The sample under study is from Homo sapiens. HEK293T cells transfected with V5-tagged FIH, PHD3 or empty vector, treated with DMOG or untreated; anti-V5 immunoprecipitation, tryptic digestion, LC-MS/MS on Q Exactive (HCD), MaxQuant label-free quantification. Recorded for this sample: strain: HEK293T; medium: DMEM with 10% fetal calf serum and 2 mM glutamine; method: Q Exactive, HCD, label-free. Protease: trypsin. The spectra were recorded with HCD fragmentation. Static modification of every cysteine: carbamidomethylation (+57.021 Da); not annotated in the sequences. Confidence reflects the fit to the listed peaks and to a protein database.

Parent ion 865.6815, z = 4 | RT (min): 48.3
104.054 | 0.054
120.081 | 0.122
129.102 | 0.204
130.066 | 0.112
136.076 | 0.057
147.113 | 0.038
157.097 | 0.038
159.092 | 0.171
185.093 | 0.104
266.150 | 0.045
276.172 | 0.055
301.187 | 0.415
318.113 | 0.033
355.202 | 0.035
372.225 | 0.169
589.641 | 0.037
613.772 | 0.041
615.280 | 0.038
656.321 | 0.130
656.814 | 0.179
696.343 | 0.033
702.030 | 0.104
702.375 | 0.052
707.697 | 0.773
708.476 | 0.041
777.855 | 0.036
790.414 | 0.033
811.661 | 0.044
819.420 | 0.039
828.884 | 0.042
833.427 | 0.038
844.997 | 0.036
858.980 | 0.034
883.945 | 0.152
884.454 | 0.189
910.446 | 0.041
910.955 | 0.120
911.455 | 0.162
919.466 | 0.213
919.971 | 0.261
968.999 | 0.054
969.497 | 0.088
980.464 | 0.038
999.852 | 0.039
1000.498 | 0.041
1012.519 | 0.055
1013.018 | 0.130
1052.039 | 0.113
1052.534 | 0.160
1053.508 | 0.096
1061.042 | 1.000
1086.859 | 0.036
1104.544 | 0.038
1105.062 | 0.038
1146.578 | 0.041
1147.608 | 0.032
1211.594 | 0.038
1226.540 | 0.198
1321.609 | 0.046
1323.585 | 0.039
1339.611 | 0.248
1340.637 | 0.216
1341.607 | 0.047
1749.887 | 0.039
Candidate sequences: {"FKQWTSMMEGLPSVATQEANMHKN[Deamidated]GAIVAPGK": 0.65, "FKQWTSMMEGLPSVATQEAN[Deamidated]MHKNGAIVAPGK": 0.15, "FKQWTSMMEGLPSVATQ[Deamidated]EANMHKNGAIVAPGK": 0.10}
Same sequence; the site is what is uncertain.
Protein match: Trinucleotide repeat-containing gene 6B protein (TNRC6B, Q9UPQ9)
Organism: Homo sapiens
Peak assignments (best match): 147.113 y1 | 301.187 y3 | 372.225 y4 | 833.427 y16++ | 883.945 y17++ | 589.641 y17+++ | 919.466 y18++ | 968.999 y19++ | 1012.519 y20++ | 1061.042 y21++ | 707.697 y21+++ | 276.172 b2 | 1226.540 b10 | 613.772 b10++ | 1339.611 b11 | 129.102 y1-H2O | 355.202 y4-NH3 | 910.955 y18-NH3++ | 1052.039 y21-H2O++ | 1052.534 y21-NH3++ | 1321.609 b11-H2O | 157.097 internal-PS-CO | 185.093 internal-PS | 318.113 internal-MEG | 104.054 immonium M | 120.081 immonium F | 159.092 immonium W | 884.454 y17++ isotope | 911.455 y18-NH3++ isotope | 919.971 y18++ isotope | 969.497 y19++ isotope | 1013.018 y20++ isotope